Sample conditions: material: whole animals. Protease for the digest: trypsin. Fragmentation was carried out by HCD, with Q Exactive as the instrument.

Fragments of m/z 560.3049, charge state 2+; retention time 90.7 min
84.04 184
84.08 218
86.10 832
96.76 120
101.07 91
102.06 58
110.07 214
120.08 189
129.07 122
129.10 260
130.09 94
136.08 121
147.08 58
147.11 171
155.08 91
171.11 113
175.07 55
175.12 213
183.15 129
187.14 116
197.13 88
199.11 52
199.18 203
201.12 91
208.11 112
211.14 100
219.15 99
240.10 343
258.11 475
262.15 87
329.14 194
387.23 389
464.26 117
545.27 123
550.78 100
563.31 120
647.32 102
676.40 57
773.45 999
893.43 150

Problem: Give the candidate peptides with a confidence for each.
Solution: SSTAPLSSTLR
Conf.: almost certain, 99%

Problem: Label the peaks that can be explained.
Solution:
mz,ion
175.12,y1
563.31,y5
676.40,y6
773.45,y7
387.23,y7²⁺
175.07,b2
464.26,y9-H2O²⁺
258.11,b3-H2O
329.14,b4-H2O
147.08,a2
183.15,int PL-CO
201.12,int LS
211.14,int PL
86.10,imm(L/I)

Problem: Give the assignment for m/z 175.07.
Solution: What appears at m/z 175.07 is b2, namely the first 2 residues (SS), charge 1+.

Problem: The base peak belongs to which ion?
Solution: At m/z 773.45: y7, corresponding to the last 7 residues (PLSSTLR), charge 1+.

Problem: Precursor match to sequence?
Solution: Calc. m/z 560.3039, error +1.9 ppm.

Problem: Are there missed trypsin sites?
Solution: No missed sites.